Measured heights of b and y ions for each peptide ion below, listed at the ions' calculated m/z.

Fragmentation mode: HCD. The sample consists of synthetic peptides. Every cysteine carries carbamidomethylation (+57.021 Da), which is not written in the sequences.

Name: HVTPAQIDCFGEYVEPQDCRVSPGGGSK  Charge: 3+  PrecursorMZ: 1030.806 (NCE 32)
147.113 / 124 (y1)
234.145 / 79 (y2)
237.135 / 999 (b2)
338.182 / 373 (b3)
348.188 / 64 (y4)
502.262 / 303 (y6)
502.751 / 232 (y10++)
589.294 / 159 (y7)
634.331 / 102 (b6)
672.820 / 595 (y13++)
737.341 / 74 (y14++)
747.415 / 129 (b7)
862.442 / 144 (b8)
961.439 / 73 (y18++)
1004.494 / 314 (y10)
1022.472 / 211 (b9)
1119.521 / 66 (y11)
1169.541 / 92 (b10)
1226.562 / 135 (b11)
1328.592 / 118 (y24++)
1344.632 / 655 (y13)
1355.605 / 179 (b12)
1377.118 / 293 (y25++)
1427.642 / 261 (y26++)
1473.675 / 245 (y14)
1518.668 / 67 (b13)

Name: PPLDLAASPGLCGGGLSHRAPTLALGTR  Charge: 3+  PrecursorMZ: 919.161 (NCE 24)
175.119 / 1 (y1)
195.113 / 1 (b2)
308.197 / 2 (b3)
423.224 / 9 (b4)
536.308 / 4 (b5)
607.345 / 4 (b6)
640.365 / 1 (y12++)
678.382 / 3 (b7)
765.414 / 4 (b8)
782.439 / 1 (y16++)
862.455 / 1 (y17++)
919.488 / 999 (b10)
928.975 / 1 (b19++)
947.507 / 1 (y19++)
996.034 / 11 (y20++)
1039.550 / 7 (y21++)
1075.068 / 7 (y22++)
1110.587 / 5 (y23++)
1167.129 / 6 (y24++)
1224.642 / 2 (y25++)
1281.184 / 1 (y26++)

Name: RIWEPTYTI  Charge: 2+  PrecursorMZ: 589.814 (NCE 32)
132.102 / 664 (y1)
233.150 / 923 (y2)
270.192 / 184 (b2)
585.314 / 993 (b4)
783.415 / 999 (b6)
946.478 / 995 (b7)
1047.526 / 184 (b8)

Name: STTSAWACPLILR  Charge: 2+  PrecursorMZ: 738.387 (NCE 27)
175.119 / 70 (y1)
189.087 / 114 (b2)
288.203 / 177 (y2)
290.135 / 32 (b3)
377.167 / 38 (b4)
386.231 / 16 (y6++)
401.287 / 60 (y3)
448.204 / 115 (b5)
514.371 / 14 (y4)
514.789 / 72 (y8++)
550.308 / 23 (y9++)
593.824 / 7 (y10++)
611.424 / 429 (y5)
634.283 / 67 (b6)
644.348 / 25 (y11++)
694.871 / 3 (y12++)
705.320 / 64 (b7)
771.455 / 662 (y6)
842.492 / 999 (y7)
865.351 / 20 (b8)
1028.571 / 954 (y8)
1075.488 / 5 (b10)
1099.608 / 247 (y9)
1186.640 / 163 (y10)
1188.572 / 8 (b11)
1287.688 / 58 (y11)

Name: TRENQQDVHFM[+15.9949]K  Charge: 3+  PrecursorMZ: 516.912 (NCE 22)
147.113 / 139 (y1)
258.156 / 60 (b2)
289.641 / 245 (y4++)
294.148 / 90 (y2)
315.154 / 260 (b5++)
339.176 / 999 (y5++)
379.183 / 225 (b6++)
396.689 / 60 (y6++)
436.696 / 454 (b7++)
441.217 / 346 (y3)
460.718 / 93 (y7++)
486.231 / 84 (b8++)
501.242 / 168 (b4)
554.760 / 519 (b9++)
578.276 / 559 (y4)
628.294 / 251 (b10++)
629.300 / 269 (b5)
646.290 / 87 (y10++)
677.344 / 175 (y5)
701.812 / 482 (b11++)
757.359 / 44 (b6)
792.371 / 389 (y6)
872.386 / 585 (b7)
920.429 / 70 (y7)
971.454 / 121 (b8)